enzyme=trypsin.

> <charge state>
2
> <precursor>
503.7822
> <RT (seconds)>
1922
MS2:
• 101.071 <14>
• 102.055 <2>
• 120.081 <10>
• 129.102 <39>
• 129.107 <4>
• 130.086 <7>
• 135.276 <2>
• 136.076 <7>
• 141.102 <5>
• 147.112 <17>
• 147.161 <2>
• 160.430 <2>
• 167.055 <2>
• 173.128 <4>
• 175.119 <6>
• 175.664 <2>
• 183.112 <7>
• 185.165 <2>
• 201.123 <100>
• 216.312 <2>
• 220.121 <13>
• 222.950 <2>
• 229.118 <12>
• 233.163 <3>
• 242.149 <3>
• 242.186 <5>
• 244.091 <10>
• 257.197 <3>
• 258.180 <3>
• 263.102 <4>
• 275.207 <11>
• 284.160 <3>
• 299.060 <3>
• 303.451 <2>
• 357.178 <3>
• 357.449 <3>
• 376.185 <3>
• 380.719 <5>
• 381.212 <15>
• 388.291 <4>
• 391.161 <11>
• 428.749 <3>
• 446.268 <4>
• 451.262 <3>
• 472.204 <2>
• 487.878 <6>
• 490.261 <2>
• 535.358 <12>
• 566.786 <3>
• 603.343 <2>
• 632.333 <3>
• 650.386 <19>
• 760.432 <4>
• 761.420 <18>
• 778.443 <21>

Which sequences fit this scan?
DLQN(+0.98)FLKK - secure

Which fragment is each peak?
a(2)+ 201.123, y(1)-H2O+ 129.102, y(6)+ 778.443, y(5)+ 650.386, y(6)-NH3+ 761.420, y(1)+ 147.112, y(6)-NH3++ 381.212, imm(Q) 101.071, b(2)+ 229.118, y(4)+ 535.358, y(2)+ 275.207, int QN(+0.98)F 391.161, imm(F) 120.081, int QN(+0.98) 244.091, y(1)-NH3+ 130.086, int LK 242.186, y(3)+ 388.291, y(7)++ 446.268, int N(+0.98)F 263.102, int LQ 242.149, y(2)-H2O+ 257.197, y(2)-NH3+ 258.180, int N(+0.98)FL 376.185, b(3)+ 357.178, b(4)+ 472.204